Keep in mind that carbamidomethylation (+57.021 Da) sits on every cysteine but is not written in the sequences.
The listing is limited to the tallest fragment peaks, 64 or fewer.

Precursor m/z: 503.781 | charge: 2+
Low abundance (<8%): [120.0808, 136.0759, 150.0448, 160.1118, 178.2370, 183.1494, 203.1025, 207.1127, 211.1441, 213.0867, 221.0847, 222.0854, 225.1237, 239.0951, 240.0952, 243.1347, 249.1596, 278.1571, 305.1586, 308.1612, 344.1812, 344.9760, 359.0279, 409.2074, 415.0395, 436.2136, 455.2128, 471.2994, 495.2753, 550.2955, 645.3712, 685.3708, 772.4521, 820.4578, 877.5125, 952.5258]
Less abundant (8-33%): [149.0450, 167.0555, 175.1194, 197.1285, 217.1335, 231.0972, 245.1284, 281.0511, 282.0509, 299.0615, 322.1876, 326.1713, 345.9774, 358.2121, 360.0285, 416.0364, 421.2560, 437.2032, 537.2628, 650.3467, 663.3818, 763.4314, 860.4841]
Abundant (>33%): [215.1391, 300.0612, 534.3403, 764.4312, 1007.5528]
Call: ELTELVFR (99%)
Molecular formula: C46H75N11O14
Bonds covered: 7 of 7
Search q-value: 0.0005
Order taken from the database: none
Interpreted peaks: 764.4312 [y6], 534.3403 [y4], 215.1391 [a2], 663.3818 [y5], 421.2560 [y3], 860.4841 [y7-NH3], 322.1876 [y2], 175.1194 [y1], 326.1713 [b3-H2O], 243.1347 [b2], 225.1237 [b2-H2O], 645.3712 [y5-H2O], 305.1586 [y2-NH3], 344.1812 [b3], 455.2128 [b4-H2O], 495.2753 [prec-NH3^2], 877.5125 [y7], 685.3708 [b6], 120.0808 [F immonium]

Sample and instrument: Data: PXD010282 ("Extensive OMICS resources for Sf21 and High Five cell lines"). The study covers Spodoptera frugiperda and Trichoplusia ni. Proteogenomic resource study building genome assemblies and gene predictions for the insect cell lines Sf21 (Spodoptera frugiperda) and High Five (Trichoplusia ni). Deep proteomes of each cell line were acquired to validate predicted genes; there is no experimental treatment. Experimental condition: strain: High Five; material: cells; extract: tryptic peptides, high pH reversed-phase prefractionated; method: MaxQuant Andromeda peak list, HCD FTMS. Digestion enzyme: trypsin. Peaks come from MaxQuant's processed lists, in which most multiply charged fragments are given as 1+.